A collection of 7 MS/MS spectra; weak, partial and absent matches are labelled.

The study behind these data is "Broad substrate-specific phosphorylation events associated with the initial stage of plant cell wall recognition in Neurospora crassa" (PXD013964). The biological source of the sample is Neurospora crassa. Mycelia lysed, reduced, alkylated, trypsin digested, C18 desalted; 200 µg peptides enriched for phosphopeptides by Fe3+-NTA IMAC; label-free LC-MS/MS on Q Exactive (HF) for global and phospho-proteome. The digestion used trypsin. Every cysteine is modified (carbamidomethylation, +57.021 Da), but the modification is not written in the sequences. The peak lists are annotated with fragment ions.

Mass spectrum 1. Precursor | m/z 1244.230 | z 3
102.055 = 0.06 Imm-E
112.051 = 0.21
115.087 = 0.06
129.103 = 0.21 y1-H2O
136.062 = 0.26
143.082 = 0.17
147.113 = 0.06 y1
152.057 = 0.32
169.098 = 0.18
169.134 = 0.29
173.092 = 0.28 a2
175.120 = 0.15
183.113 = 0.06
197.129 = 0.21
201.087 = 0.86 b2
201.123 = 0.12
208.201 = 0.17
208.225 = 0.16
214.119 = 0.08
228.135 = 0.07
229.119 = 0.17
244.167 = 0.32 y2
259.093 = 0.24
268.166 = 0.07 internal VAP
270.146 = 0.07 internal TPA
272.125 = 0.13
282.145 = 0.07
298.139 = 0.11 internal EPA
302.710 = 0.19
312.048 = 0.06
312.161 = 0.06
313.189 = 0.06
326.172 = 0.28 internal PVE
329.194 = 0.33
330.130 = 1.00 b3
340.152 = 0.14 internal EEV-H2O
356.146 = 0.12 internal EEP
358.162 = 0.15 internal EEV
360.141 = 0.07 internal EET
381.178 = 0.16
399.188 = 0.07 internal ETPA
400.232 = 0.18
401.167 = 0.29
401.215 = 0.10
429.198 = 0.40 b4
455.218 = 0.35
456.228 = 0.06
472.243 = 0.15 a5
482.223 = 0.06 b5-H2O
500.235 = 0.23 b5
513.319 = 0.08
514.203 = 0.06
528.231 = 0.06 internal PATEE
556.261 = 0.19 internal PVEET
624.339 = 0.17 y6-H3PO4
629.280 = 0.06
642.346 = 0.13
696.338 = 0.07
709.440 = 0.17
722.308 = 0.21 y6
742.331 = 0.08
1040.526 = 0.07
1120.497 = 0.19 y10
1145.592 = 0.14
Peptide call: AEEVAPVEETPATEEPAAKEEATETPAETPAET(ph)PK picked at isotope +1
Chance of being right: 0.30
Not ruled out: AEEVAPVEETPATEEPAAKEEATET(ph)PAETPAETPK picked at isotope +1 [0.15]; AEEVAPVEETPATEEPAAKEEATETPAET(ph)PAETPK picked at isotope +1 [0.10]
Same sequence; the site is what is uncertain.

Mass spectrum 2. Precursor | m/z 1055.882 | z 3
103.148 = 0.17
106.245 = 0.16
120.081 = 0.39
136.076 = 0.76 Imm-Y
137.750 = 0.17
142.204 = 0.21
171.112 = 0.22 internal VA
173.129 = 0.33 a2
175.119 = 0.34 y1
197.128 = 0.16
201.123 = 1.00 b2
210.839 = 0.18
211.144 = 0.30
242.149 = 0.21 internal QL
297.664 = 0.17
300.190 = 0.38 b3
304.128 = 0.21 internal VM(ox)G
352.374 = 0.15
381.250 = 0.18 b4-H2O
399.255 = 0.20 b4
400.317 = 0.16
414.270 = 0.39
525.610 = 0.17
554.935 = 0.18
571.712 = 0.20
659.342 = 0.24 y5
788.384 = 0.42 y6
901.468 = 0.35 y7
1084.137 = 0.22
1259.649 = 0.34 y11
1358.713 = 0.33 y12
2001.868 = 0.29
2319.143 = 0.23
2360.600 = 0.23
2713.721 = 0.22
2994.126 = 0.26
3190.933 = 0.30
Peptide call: SLVVM(ox)GVADAVHIATYYVGSTLLEQLNER picked at isotope +1
Chance of being right: 0.90
Not ruled out: none
Theoretical neutral mass: 3163.6224 Da
Intensity explained: 53%
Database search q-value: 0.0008

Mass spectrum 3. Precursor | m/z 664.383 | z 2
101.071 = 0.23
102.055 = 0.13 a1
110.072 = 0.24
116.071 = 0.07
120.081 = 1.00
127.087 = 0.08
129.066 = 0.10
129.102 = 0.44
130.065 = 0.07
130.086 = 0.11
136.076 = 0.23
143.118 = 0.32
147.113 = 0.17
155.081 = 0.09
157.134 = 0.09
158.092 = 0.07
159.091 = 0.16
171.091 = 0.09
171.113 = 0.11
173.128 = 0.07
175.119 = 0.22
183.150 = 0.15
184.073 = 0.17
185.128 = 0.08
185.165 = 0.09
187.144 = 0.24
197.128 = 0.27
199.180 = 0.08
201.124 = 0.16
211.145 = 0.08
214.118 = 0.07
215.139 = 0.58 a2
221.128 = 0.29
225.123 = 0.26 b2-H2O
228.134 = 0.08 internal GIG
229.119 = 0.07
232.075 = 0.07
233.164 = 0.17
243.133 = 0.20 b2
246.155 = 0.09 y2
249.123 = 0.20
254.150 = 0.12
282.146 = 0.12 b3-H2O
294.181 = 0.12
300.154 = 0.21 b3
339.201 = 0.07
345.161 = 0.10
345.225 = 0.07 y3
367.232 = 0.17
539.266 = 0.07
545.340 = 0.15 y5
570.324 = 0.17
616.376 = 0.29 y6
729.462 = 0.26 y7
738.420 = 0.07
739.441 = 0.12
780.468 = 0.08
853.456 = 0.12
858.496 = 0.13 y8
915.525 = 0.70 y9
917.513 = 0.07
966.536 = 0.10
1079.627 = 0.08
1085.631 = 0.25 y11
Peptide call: EIGIGELATVVGR(me)
Chance of being right: 0.35
Not ruled out: none

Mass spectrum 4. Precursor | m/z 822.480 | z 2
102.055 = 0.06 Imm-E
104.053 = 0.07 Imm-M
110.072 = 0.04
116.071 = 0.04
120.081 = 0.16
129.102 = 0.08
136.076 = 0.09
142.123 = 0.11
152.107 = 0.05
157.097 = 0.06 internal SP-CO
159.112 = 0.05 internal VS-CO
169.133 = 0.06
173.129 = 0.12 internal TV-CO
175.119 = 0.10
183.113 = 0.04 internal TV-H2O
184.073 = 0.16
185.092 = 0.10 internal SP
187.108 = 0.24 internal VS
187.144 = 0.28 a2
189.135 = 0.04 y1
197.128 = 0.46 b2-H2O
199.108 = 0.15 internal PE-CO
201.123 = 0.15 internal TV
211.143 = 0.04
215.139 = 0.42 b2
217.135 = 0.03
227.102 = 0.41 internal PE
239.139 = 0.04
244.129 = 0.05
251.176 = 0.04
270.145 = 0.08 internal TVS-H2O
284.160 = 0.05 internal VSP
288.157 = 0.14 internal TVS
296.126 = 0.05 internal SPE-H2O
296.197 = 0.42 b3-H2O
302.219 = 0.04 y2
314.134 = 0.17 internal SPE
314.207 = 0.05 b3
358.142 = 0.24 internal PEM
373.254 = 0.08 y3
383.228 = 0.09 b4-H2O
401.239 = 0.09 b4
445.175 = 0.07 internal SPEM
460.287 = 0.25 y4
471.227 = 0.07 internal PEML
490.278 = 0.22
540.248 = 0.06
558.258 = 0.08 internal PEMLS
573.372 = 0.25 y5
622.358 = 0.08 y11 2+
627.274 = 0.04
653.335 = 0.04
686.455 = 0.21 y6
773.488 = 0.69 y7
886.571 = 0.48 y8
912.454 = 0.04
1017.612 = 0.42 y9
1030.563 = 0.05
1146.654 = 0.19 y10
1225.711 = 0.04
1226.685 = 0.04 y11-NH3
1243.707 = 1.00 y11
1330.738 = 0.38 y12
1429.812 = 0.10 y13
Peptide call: LTVSPEMLSLLSALR(me)
Chance of being right: 0.85
Not ruled out: none
Theoretical neutral mass: 1642.9328 Da
Intensity explained: 84%
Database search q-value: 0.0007

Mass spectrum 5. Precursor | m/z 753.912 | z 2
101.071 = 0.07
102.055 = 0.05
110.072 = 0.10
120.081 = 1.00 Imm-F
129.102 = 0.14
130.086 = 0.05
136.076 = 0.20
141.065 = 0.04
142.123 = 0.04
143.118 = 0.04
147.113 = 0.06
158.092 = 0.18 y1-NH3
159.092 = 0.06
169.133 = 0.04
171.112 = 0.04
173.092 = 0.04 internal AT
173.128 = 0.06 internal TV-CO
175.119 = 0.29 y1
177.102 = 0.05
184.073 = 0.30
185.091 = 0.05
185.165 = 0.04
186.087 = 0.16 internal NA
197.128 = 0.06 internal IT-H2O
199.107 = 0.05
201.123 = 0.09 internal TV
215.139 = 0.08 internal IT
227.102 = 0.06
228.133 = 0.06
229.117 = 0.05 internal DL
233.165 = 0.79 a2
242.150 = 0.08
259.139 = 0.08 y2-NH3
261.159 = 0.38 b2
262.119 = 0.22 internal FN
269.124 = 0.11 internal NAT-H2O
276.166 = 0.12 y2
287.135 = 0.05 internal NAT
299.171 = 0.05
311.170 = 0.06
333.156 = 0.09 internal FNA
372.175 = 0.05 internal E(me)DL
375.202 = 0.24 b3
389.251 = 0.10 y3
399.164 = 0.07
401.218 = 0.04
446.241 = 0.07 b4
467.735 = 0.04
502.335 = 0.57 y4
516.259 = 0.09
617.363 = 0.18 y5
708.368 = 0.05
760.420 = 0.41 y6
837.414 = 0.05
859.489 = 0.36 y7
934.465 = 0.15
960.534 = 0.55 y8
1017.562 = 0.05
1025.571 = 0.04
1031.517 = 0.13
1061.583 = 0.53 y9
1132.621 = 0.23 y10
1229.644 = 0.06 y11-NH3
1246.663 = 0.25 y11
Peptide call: LFNATTVE(me)DLITR
Chance of being right: 0.90
Not ruled out: none
Theoretical neutral mass: 1505.8090 Da
Intensity explained: 75%
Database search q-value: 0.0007

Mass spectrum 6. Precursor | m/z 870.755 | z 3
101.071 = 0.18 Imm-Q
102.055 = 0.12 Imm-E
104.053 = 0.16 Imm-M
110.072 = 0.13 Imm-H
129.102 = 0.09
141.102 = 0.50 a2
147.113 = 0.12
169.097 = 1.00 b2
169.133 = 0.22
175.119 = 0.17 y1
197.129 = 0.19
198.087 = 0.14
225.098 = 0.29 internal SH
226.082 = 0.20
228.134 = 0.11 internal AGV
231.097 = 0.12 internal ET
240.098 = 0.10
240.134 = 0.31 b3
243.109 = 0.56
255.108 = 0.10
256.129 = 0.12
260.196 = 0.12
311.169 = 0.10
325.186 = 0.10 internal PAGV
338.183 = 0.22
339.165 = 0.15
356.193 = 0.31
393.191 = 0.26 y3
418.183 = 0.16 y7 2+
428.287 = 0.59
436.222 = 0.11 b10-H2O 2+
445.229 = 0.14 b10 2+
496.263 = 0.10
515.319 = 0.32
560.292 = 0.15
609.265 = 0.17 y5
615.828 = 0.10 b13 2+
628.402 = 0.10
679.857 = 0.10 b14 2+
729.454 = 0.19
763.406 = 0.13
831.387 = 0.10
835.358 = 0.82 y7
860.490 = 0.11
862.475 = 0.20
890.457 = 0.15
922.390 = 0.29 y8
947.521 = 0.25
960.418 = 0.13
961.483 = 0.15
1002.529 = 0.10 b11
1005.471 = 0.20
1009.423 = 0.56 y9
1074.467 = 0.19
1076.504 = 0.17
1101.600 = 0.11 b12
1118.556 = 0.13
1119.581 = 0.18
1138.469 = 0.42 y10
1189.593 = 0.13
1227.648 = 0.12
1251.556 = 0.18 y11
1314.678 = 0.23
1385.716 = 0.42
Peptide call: APAPAGVSHTLVEQLESSPETDMSR picked at isotope +1
Chance of being right: 0.98
Not ruled out: none
Theoretical neutral mass: 2608.2439 Da
Intensity explained: 48%
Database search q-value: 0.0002

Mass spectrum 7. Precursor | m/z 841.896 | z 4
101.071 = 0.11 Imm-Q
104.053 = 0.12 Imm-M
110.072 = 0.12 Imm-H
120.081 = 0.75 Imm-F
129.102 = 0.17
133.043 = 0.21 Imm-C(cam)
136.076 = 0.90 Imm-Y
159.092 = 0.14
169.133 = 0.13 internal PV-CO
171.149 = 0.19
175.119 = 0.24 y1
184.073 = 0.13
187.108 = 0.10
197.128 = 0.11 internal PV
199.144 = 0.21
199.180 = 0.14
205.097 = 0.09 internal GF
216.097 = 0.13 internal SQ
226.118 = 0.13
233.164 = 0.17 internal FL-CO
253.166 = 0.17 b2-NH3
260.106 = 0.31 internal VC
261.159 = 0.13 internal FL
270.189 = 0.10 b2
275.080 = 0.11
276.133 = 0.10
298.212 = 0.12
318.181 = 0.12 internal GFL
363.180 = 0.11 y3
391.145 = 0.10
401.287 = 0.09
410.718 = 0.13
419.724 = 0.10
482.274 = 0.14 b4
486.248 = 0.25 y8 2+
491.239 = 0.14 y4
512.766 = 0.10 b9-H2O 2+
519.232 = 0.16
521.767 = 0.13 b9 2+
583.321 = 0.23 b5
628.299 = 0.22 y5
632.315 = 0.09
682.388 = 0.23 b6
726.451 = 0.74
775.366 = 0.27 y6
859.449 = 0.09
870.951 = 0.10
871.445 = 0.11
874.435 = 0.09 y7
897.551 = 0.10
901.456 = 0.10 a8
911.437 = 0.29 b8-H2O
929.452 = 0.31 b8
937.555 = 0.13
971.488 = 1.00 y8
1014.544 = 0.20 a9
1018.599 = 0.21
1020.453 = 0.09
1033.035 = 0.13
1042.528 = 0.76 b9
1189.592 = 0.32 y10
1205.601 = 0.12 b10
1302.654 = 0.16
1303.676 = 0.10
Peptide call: IRPDTVCSLYSQCN(deam)YGFLFAPVFHQGMR
Chance of being right: 0.55
Not ruled out: IRPDTVCSLYSQCNYGFLFAPVFHQGMR picked at isotope +1 [0.20]; IRPDTVCSLYSQ(deam)CNYGFLFAPVFHQGMR [0.10]
Deamidation and a 13C precursor both add about 1 Da.